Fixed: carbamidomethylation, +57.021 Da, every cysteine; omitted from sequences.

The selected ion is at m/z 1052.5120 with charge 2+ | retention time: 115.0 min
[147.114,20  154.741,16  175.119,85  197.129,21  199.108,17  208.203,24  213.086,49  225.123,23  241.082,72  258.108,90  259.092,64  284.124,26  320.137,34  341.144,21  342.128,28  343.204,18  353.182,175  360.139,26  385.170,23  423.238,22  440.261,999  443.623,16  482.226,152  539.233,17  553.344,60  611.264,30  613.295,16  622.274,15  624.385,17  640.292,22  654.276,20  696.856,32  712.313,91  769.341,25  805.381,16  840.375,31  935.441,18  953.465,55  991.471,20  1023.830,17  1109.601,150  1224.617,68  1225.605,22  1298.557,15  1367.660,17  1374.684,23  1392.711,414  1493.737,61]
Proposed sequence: (-17.03)-QLQEETPADGPTTEALPPAR [very high]
Molecular formula: C90H142N24O34; Monoisotopic mass: 2103.0120 Da; Mass error: -1.2 ppm; Matched intensity: 85%; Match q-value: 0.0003; Residues the ladder does not order: Q1-L2, P7-A8, G10-E14, P18-A19
Labelled peaks:
175.119: y1
197.129: a2
199.108: int. TP
225.123: b2
241.082: int. EE-H2O
258.108: int. QE
259.092: int. EE
284.124: int. PAD
341.144: int. PADG
342.128: int. EET-H2O
343.204: y3
353.182: b3
360.139: int. EET
385.170: int. TPAD
423.238: y4-NH3
440.261: y4
482.226: b4
553.344: y5
611.264: b5
624.385: y6
696.856: y14²⁺
712.313: b6
1109.601: y11
1224.617: y12
1374.684: y14-H2O
1392.711: y14
1493.737: y15

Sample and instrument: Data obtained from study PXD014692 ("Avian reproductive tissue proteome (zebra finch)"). Source species: Taeniopygia guttata. Conditions of this sample: run type: fraction series; extract: RIPA buffer protein extract, SDS-PAGE in-gel tryptic digest. Proteolytic enzyme: trypsin. For these measurements the instrument was Q Exactive and fragmentation was done by HCD.